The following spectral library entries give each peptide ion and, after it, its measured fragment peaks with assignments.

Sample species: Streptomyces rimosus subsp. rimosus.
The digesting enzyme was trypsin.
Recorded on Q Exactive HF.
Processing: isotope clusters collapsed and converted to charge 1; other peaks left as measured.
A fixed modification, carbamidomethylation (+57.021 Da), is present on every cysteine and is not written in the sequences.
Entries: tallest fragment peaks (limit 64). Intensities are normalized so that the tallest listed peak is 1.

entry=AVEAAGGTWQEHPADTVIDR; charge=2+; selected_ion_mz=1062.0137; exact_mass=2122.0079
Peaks
171.113/0.04 = b2
175.119/0.08 = y1
191.088/0.02
243.108/0.02
244.092/0.01
272.119/0.01
300.157/0.03 = b3
343.161/0.01
371.193/0.03 = b4
400.192/0.01
403.230/0.02 = y3
489.269/0.01
502.300/0.01 = y4
562.301/0.01
603.345/0.08 = y5
886.464/0.27 = y8
1018.498/0.01
1023.523/0.10 = y9
1044.526/0.03
1045.500/0.03
1100.502/0.01 = b11
1152.566/0.05 = y10
1209.574/0.01 = a12
1237.566/0.06 = b12
1263.592/0.01 = y11-NH3
1280.626/0.04 = y11
1466.708/0.05 = y12
1520.671/0.02 = b15
1567.746/0.02 = y13
1624.773/0.02 = y14
1681.801/0.08 = y15
1752.818/0.03
1752.833/0.03 = y16
1823.868/0.04 = y17
1948.902/0.02 = b19
1952.906/0.03 = y18
2105.017/0.05
2123.040/1.00
$$$$
Posterior probability: 0.99

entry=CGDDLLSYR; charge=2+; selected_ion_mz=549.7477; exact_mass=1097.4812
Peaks
84.045/0.07
84.082/0.09
86.097/0.73 = Imm-L/I
88.040/0.05 = Imm-D
90.002/0.05
99.056/0.10
101.072/0.07
102.056/0.08
110.072/0.32
112.088/0.04 = Imm-R-NH3
116.017/0.08
120.081/0.10
127.051/0.35
129.103/0.14
130.087/0.05
133.044/0.78 = a1
136.076/0.27 = Imm-Y
143.118/0.08
144.012/0.06
145.043/0.07
147.113/0.07
157.134/0.05
158.093/0.09 = y1-NH3
169.134/0.06
173.039/0.07
173.092/0.07
175.120/0.49 = y1
190.065/0.18 = a2
197.129/0.05
201.033/0.13
201.123/0.05 = int LS
218.060/0.33 = b2
223.108/0.05 = int SY-CO
247.108/0.05
251.103/0.05 = int SY
251.151/0.05
265.119/0.05
272.173/0.10
288.204/0.09
304.162/0.13
316.060/0.16
321.157/0.08 = y2-NH3
333.087/0.33 = b3
338.183/0.18 = y2
401.159/0.05
403.092/0.06
408.187/0.09 = y3-NH3
413.078/0.05
425.215/0.90 = y3
430.105/0.09 = b4-H2O
431.088/0.28
448.115/0.30 = b4
461.574/0.06
516.179/0.10
521.277/0.05 = y4-NH3
533.204/0.11
538.301/1.00 = y4
651.384/0.64 = y5
766.411/0.52 = y6
881.439/0.49 = y7
920.439/0.05
938.460/0.56 = y8
1080.478/0.18
1285.651/0.12
$$$$
Posterior probability: 0.99

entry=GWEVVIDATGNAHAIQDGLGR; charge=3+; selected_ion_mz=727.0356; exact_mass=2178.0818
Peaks
201.124/0.11
216.114/0.11 = a2
229.118/0.09
235.120/0.15
244.109/0.33 = b2
267.109/0.07
286.140/0.21 = int DGL
300.155/0.06 = int IDA
328.187/0.08 = int EVV
373.151/0.24 = b3
375.236/0.13
399.225/0.16 = int VIDA
402.247/0.14 = y4
472.220/0.11 = b4
490.263/0.25
492.752/0.06
513.342/0.07
571.323/0.18
589.332/0.18
640.376/0.06
645.336/0.10 = y6
690.380/0.34
690.854/0.10 = y14^2
691.372/0.15
702.361/0.26
713.427/0.12
731.369/0.08
801.429/0.12
802.416/0.10
803.445/0.11
829.455/0.18 = y8
873.435/0.09
915.469/0.07
952.482/0.07
966.512/0.20 = y9
978.492/0.06
1002.507/0.07
1023.509/0.13
1043.521/0.06
1073.543/0.07
1079.578/0.07
1151.588/0.06 = y11
1180.623/0.32
1188.670/0.13
1208.617/0.17 = y12
1249.661/0.13
1279.690/0.16
1309.660/0.17 = y13
1416.742/0.17
1477.705/0.07 = y15-H2O
1495.729/0.38 = y15
1513.802/0.50
1570.747/0.08
1591.781/0.06 = y16-NH3
1608.810/0.42 = y16
1667.799/0.63
1707.879/0.32 = y17
1806.947/0.11 = y18
1832.952/0.18
1937.958/0.11
1951.016/0.07
1956.957/0.09
2105.051/0.09 = y20-NH3
2177.266/1.00
$$$$
Posterior probability: 0.99